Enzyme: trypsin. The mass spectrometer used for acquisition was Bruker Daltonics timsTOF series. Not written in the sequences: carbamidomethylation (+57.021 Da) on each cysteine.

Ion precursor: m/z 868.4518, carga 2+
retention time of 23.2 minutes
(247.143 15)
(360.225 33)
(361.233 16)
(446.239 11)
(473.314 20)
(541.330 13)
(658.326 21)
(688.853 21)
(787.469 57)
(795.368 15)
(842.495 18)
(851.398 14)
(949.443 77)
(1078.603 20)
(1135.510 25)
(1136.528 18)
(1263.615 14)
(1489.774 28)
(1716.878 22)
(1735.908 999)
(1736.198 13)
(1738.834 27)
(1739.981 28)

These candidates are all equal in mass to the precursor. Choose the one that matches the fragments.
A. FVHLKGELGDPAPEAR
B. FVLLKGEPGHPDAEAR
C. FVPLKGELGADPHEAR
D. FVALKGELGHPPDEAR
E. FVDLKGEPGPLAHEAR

The answer is B.

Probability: 0.99
Fragment annotation:
  247.14 b2
  360.23 b3
  446.24 y4
  473.31 b4
  658.33 y6
  688.85 y13^2
  787.47 b7
  795.37 y7
  949.44 y9
  1078.60 b10
  1135.51 y11
  1263.62 y12
  1489.77 y14
  1735.91 parent